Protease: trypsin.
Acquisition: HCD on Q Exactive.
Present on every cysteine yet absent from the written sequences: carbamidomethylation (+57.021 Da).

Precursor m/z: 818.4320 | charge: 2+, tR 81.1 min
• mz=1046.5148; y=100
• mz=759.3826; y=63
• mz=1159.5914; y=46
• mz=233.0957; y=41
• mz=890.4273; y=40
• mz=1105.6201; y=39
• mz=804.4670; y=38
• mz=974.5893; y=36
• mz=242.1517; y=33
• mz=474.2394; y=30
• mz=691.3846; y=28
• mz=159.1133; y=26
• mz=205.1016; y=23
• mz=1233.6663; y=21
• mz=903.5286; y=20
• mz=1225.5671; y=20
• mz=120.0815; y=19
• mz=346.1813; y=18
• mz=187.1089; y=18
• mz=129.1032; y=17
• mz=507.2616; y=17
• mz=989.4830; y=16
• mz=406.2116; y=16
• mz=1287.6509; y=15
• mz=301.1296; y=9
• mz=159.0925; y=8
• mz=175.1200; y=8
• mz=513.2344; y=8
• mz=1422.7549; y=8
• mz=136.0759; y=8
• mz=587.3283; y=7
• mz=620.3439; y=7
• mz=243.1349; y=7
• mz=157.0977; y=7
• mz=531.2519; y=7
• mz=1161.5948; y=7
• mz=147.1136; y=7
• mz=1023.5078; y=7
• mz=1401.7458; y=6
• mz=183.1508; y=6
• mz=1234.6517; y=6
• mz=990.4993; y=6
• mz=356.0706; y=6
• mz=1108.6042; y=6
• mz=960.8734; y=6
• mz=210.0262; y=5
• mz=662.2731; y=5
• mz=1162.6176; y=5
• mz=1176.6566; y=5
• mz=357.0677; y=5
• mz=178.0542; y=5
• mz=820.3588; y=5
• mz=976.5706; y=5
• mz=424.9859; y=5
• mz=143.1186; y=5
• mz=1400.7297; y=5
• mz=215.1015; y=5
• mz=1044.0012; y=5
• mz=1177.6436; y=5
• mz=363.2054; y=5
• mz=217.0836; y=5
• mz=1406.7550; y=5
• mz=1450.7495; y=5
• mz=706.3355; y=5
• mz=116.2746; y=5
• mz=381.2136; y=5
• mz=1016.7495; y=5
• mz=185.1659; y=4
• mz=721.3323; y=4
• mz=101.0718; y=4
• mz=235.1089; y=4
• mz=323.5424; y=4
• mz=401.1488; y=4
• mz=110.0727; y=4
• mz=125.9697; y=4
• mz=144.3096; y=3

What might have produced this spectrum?
  SVDTGAMAVLALTCVK (99%)

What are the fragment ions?
129.1032 = y1-H2O; 147.1136 = y1; 159.1133 = a2; 187.1089 = b2; 406.2116 = y3; 474.2394 = internal-LTCV; 507.2616 = y4; 513.2344 = b6-H2O; 620.3439 = y5; 662.2731 = b7; 691.3846 = y6; 804.4670 = y7; 903.5286 = y8; 974.5893 = y9; 1105.6201 = y10; 1176.6566 = y11; 1233.6663 = y12